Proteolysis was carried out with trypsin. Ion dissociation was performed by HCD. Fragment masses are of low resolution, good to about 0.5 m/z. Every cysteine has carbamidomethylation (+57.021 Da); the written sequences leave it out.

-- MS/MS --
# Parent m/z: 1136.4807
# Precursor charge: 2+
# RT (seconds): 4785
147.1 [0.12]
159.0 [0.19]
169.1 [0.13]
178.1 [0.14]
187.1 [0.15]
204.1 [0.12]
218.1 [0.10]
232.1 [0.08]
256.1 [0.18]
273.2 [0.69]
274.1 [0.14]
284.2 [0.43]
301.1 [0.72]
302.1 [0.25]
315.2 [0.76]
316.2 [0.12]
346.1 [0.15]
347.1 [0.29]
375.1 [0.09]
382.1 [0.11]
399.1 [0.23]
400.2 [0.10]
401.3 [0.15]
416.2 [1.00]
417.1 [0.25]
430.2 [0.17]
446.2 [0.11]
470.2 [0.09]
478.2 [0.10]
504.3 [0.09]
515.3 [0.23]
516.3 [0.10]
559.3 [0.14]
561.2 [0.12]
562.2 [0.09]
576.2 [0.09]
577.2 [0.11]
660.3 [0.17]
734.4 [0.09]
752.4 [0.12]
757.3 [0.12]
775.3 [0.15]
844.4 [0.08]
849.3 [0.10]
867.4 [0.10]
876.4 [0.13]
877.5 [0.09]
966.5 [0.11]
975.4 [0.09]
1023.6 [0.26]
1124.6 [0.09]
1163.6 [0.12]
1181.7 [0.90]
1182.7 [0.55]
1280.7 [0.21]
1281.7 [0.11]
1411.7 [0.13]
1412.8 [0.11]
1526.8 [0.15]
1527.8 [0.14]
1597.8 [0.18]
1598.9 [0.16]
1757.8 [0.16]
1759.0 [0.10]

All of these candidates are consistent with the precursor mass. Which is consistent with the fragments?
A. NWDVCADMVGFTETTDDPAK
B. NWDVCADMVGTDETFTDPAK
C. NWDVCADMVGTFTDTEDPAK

C fits best.

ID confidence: very strong
Annotated peaks: 147.1 is y(1), 159.0 is imm(W), 218.1 is y(2), 273.2 is a(2), 284.2 is b(2)-NH3, 301.1 is b(2), 315.2 is y(3), 399.1 is b(3)-NH3, 416.2 is b(3), 417.1 is b(3) iso1, 430.2 is y(4), 515.3 is b(4), 516.3 is b(4) iso1, 559.3 is y(5), 660.3 is y(6), 775.3 is y(7), 844.4 is b(7)-NH3, 876.4 is y(8), 877.5 is y(8) iso1, 975.4 is b(8)-NH3, 1023.6 is y(9), 1124.6 is y(10), 1163.6 is y(11)-H2O, 1181.7 is y(11), 1182.7 is y(11) iso1, 1280.7 is y(12), 1281.7 is y(12) iso1, 1411.7 is y(13), 1412.8 is y(13) iso1, 1526.8 is y(14), 1527.8 is y(14) iso1, 1597.8 is y(15), 1598.9 is y(15) iso1, 1757.8 is y(16), 1759.0 is y(16) iso1